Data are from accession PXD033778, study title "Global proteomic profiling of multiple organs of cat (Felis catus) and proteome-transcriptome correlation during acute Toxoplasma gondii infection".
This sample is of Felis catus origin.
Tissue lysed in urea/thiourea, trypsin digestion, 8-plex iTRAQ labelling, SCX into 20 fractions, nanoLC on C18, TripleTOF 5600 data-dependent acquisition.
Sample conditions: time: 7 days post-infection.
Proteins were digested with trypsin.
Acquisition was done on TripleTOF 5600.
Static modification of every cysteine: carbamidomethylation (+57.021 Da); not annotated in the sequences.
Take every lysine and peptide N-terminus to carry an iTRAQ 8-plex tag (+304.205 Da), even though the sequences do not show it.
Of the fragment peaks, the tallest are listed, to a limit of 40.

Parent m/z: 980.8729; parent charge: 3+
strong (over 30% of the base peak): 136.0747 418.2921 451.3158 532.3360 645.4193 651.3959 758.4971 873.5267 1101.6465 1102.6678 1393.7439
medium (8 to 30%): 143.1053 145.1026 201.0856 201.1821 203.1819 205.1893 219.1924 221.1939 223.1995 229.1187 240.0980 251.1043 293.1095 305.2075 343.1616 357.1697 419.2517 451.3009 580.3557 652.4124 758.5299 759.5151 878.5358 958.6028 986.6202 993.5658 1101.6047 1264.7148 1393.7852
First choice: LNLLDLDYELAEQLDNIAEK (near certain, 99%)
Elemental formula: C117[13C]14H214N30[15N]2O43
Theoretical neutral mass: 2939.5953 Da
Error: +0.5 ppm
Share of listed intensity explained: 69%
Backbone bonds with an ion: 14 of 19
Protein: Collagen type VI alpha 3 chain (COL6A3, A0ABI7X184)
Species: Felis catus
Stretches of unproven order: L10-L14, N16-I17
Explained peaks:
| m/z | ion |
|---|---|
| 136.0747 | Y immonium |
| 201.0856 | int(AE) |
| 229.1187 | int(LD) |
| 293.1095 | int(YE) |
| 343.1616 | int(LDN) |
| 418.2921 | b1+ |
| 451.3158 | y1+ |
| 532.3360 | b2+ |
| 580.3557 | y2+ |
| 645.4193 | b3+ |
| 651.3959 | y3+ |
| 758.4971 | b4+ |
| 873.5267 | b5+ |
| 878.5358 | y5+ |
| 986.6202 | b6+ |
| 993.5658 | y6+ |
| 1101.6465 | b7+ |
| 1264.7148 | b8+ |
| 1393.7439 | b9+ |